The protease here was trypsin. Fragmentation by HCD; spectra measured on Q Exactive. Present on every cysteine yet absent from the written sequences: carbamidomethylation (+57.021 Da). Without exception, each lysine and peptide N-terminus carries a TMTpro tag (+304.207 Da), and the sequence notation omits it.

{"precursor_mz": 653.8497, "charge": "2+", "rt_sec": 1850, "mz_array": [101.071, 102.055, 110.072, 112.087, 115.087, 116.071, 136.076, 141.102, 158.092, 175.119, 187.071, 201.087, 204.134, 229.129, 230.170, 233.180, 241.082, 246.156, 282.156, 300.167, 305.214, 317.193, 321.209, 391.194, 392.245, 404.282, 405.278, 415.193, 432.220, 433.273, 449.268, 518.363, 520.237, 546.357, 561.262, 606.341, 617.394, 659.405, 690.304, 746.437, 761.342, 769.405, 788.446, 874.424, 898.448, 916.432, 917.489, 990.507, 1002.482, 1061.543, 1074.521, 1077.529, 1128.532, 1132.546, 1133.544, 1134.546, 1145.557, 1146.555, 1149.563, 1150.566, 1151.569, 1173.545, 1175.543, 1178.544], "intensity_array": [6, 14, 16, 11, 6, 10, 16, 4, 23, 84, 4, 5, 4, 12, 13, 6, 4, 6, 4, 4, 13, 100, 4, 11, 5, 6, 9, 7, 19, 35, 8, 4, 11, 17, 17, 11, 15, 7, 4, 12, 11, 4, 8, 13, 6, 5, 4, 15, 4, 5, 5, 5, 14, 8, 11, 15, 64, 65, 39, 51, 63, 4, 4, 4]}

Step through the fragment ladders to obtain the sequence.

Precursor at m/z 653.8497 and 2+, hence neutral mass 1305.685 Da.

The y ladder begins at 19.018 (water plus a proton) and is read from the C-terminus:
y1 175.119: +156.101 = R
y2 246.156: +71.037 = A
y3 317.193: +71.037 = A
y4 432.220: +115.027 = D
y5 561.262: +129.042 = E
y6 690.304: +129.042 = E
y7 761.342: +71.038 = A
y8 874.424: +113.082 = L/I
Spacing between the final y ion and MH+: 432.27 = Q with the terminal +304.21

b ladder as read from the N-terminus, with a proton (1.007) as the base:
b1 433.273: +432.266 = Q with the terminal +304.21
b2 546.357: +113.084 = L/I
b3 617.394: +71.037 = A
b4 746.437: +129.043 = E
b6 990.507: +244.070 = a gap (could be D + E, or M(+15.99) + P, in either order)
b7 1061.543: +71.036 = A
Step from the final b ion to the whole peptide (MH+ - H2O): 227.14 = a gap (could be A + R, or L/I + N, or Q + V, in either order)

Match = QLAEEDAAR, mass (calc.) = 1305.685 Da. Telling L from I takes more than these masses.

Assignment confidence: 99%
Explained peaks:
175.119 → y1
246.156 → y2
317.193 → y3
432.220 → y4
561.262 → y5
690.304 → y6
761.342 → y7
874.424 → y8
433.273 → b1
546.357 → b2
617.394 → b3
746.437 → b4
990.507 → b6
1061.543 → b7
158.092 → y1-NH3
229.129 → y2-NH3
300.167 → y3-NH3
415.193 → y4-NH3
405.278 → a1
518.363 → a2
187.071 → internal DA
201.087 → internal AE
101.071 → Imm-Q
102.055 → Imm-E
112.087 → Imm-R-NH3
305.214 → whole tag
Probable second peptide in the scan: SGPLEESER [z=2] - y3 391.194, b2 449.268, y4 520.237, b4 659.405, b5 788.446, y8 916.432, b6 917.489